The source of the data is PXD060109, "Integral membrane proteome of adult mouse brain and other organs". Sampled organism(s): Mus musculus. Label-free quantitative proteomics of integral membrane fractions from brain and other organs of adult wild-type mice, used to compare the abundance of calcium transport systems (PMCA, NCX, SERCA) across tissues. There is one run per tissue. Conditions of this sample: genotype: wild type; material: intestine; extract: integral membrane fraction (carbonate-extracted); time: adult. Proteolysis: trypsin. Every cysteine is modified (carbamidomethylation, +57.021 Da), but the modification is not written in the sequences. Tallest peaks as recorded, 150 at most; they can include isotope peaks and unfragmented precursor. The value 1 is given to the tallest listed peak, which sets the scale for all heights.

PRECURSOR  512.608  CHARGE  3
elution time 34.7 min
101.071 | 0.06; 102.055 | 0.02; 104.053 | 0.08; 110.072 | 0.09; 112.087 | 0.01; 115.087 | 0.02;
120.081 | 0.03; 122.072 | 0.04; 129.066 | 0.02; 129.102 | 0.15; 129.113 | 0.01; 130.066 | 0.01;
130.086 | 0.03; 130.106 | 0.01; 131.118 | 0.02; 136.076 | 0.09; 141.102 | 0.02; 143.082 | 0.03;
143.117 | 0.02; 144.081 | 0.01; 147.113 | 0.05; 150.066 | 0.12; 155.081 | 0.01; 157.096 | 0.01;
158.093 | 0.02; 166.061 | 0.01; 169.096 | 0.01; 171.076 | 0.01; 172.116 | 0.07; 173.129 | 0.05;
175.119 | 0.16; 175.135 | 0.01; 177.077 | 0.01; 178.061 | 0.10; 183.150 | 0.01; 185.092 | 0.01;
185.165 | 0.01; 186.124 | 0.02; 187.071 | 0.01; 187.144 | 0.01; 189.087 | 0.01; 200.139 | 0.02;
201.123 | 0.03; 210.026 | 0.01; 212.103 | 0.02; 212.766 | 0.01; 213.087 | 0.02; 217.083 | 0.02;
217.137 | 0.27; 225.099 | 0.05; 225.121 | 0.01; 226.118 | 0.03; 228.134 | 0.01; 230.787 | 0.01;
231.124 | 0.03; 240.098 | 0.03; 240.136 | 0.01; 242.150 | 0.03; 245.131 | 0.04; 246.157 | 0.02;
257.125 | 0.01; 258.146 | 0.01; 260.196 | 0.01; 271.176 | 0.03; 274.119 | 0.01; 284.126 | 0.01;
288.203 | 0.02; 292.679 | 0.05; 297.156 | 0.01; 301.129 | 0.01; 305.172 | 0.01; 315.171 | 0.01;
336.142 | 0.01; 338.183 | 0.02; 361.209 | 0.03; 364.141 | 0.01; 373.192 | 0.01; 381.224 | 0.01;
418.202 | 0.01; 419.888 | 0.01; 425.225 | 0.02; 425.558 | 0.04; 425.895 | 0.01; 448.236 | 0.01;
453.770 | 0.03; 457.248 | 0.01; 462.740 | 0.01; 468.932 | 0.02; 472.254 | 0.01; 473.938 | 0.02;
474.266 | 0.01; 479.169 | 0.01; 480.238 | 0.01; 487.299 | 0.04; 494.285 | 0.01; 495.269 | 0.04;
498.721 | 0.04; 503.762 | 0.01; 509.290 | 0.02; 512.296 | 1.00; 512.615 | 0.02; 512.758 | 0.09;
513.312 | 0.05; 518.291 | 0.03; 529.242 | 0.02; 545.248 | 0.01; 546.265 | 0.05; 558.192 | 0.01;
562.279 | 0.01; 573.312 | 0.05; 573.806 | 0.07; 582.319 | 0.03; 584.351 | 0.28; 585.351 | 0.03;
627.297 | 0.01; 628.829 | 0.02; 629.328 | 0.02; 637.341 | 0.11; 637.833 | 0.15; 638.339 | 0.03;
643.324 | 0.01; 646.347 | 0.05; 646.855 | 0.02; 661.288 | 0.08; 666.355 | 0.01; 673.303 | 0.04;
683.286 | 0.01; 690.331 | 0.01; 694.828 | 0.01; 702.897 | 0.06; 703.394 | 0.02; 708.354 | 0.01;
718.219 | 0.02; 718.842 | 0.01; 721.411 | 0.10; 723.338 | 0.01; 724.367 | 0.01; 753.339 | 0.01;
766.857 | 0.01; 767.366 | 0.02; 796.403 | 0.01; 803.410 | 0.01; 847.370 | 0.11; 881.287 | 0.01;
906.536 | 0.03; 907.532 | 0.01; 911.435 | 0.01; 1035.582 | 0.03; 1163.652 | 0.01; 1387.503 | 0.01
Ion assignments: 101.07 imm(Q); 102.06 imm(E); 104.05 imm(M); 110.07 imm(H); 112.09 imm(R-NH3); 129.11 imm(R); 141.10 PA-CO internal; 158.09 y1-NH3; 169.10 PA internal; 175.12 y1; 186.12 GK internal; 187.07 EG internal; 217.14 a2; 242.15 LQ internal; 245.13 b2; 257.13 QQ internal; 271.18 y2-NH3; 288.20 y2; 292.68 y5(2+); 297.16 PAQ internal; 361.21 y6(2+); 373.19 b3; 453.77 y8(2+); 468.93 y12(3+); 487.30 y4; 509.29 y9-H2O(2+); 518.29 y9(2+); 573.31 y10-H2O(2+); 573.81 y10-NH3(2+); 582.32 y10(2+); 584.35 y5; 585.35 y5 M+1; 637.34 y11-H2O(2+); 637.83 y11-NH3(2+); 638.34 y11-NH3(2+) M+1; 646.35 y11(2+); 646.86 y11(2+) M+1; 702.90 y12(2+); 703.39 y12(2+) M+1; 721.41 y6; 906.54 y8; 907.53 y8 M+1; 1035.58 y9
Rank 1: MLQQEGKHPAQLR, confident
Calculated monoisotopic mass: 1534.8038 Da | Cleavages seen: 10 of 12 | Measured neutral mass: 1534.802 Da | Residues the ladder does not order: G6-K7, A10-Q11